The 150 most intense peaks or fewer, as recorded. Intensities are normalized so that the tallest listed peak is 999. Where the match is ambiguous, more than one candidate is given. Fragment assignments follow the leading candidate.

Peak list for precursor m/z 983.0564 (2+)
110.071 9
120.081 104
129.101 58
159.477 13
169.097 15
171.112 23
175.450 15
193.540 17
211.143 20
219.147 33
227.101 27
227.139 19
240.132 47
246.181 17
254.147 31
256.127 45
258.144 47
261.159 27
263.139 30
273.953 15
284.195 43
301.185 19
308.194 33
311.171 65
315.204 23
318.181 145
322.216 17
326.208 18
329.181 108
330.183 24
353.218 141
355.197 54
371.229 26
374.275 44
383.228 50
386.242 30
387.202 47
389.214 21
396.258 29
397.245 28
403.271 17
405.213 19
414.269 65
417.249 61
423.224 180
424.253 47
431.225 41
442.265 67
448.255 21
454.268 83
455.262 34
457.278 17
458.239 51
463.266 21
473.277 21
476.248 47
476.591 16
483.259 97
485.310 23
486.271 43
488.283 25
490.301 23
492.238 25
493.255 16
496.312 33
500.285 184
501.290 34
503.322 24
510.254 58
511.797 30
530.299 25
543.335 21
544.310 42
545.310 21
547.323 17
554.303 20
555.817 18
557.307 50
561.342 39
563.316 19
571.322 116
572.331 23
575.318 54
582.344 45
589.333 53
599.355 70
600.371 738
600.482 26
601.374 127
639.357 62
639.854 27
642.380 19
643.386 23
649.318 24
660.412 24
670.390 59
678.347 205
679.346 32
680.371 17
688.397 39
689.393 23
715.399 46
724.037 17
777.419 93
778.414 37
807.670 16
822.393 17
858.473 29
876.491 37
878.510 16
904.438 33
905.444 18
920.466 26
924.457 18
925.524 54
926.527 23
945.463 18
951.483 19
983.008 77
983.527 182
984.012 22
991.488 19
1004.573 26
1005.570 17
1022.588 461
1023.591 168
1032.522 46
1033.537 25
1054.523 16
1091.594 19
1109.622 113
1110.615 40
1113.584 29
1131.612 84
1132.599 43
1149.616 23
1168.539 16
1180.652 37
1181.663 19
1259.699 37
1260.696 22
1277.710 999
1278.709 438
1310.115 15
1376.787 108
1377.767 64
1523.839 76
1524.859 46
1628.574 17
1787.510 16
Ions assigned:
246.18	y2
374.28	y3
503.32	y4
600.37	y5
715.40	y6
925.52	y8
1022.59	y9
511.80	y9^2
1109.62	y10
1180.65	y11
1277.71	y12
639.36	y12^2
1376.79	y13
1523.84	y14
329.18	b4
442.27	b5
589.33	b6
688.40	b7
129.10	y1-H2O
485.31	y4-H2O
1004.57	y9-H2O
1091.59	y10-H2O
1259.70	y12-H2O
680.37	y13-NH3^2
254.15	b3-H2O
311.17	b4-H2O
424.25	b5-H2O
571.32	b6-H2O
670.39	b7-H2O
301.19	a4
414.27	a5
561.34	a6
169.10	int PA
171.11	int IG
211.14	int PL
227.10	int PE
240.13	int EK-H2O
256.13	int PAS
258.14	int EK
261.16	int LF
284.20	int IGL
308.19	int PPL
318.18	int GLF
355.20	int PEK
371.23	int SIGL
417.25	int GLFV
423.22	int PPLD
454.27	int PEKV
457.28	int LFVP
563.32	int PASPPL
649.32	int PPLDPE
120.08	imm. F
330.18	b4 M+1
572.33	b6-H2O M+1
601.37	y5 M+1
639.85	y12^2 M+1
926.53	y8 M+1
1005.57	y9-H2O M+1
1023.59	y9 M+1
1181.66	y11 M+1
1260.70	y12-H2O M+1
1278.71	y12 M+1
Possible identities:
1. ASIGLFVPASPPLDPEKVK (0.99)
Elemental formula: C92H149N21O26 | Explained intensity: 63% | Bond coverage: 13 of 18 | Order not shown by the fragments: A1-G4, P12-L13, V18-K19

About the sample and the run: Sample conditions: run type: standard. The peptide ions were fragmented by HCD. Origin: chemical peptide synthesis.